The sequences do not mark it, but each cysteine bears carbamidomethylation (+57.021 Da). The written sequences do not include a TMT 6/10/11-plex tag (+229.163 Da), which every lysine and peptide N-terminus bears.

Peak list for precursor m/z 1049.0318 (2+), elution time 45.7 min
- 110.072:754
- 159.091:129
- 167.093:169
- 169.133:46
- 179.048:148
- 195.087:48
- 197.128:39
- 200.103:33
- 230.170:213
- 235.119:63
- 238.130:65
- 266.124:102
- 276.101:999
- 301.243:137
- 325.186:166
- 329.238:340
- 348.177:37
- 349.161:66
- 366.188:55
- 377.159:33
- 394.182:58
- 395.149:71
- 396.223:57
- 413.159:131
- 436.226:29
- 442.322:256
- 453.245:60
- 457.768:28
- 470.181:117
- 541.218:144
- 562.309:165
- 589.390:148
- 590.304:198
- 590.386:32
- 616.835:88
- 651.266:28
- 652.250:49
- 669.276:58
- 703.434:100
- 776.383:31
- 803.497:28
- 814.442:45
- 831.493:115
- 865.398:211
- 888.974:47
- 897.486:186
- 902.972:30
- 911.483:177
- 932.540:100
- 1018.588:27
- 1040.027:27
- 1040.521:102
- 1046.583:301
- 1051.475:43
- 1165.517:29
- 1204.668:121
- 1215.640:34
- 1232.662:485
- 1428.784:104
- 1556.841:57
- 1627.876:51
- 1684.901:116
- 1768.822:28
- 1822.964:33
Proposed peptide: VLFNQTNWPVQAGHPC - confident
Calculated monoisotopic mass: 2096.0465 Da
Intensity explained: 88%
Backbone bonds with an ion: 14 of 15
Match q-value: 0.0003
From protein: cytochrome-c3 hydrogenase (DQK91_07030, A0A6P1ZIM3)
Position in protein: 281-296
Taxon: Oceanidesulfovibrio marinus
Precursor neutral mass: 2096.049 Da
Peptide ends: one end was not made by the enzyme
Order not shown by the fragments: P9-V10
Assignments: imm(H) at 110.072, imm(W) at 159.091, internal GH-CO at 167.093, internal PV-CO at 169.133, y(1) at 179.048, internal GH at 195.087, internal PV at 197.128, internal QA at 200.103, intact tag at 230.170, internal HP at 235.119, internal AGH at 266.124, y(2) at 276.101, a(1) at 301.243, internal PVQ at 325.186, b(1) at 329.238, internal QAGH at 394.182, y(3)-H2O at 395.149, internal PVQA at 396.223, y(3) at 413.159, b(2) at 442.322, internal PVQAG at 453.245, y(4) at 470.181, y(5) at 541.218, b(3) at 589.390, internal PVQAGH at 590.304, y(6)-NH3 at 652.250, y(6) at 669.276, b(4) at 703.434, a(5) at 803.497, b(5) at 831.493, y(8) at 865.398, b(14)-NH3++ at 902.972, b(14)++ at 911.483, b(6) at 932.540, a(7) at 1018.588, parent-H2O++ at 1040.027, parent-NH3++ at 1040.521, b(7) at 1046.583, y(9) at 1051.475, y(10) at 1165.517, a(8) at 1204.668, b(8)-NH3 at 1215.640, b(8) at 1232.662, b(10) at 1428.784, b(11) at 1556.841, b(12) at 1627.876, b(13) at 1684.901, y(15) at 1768.822

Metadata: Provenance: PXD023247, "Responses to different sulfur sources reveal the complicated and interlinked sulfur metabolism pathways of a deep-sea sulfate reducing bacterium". Source species: Oceanidesulfovibrio marinus. Peptides were produced with trypsin as the protease. Precursors were fragmented using HCD; instrument: Q Exactive Plus.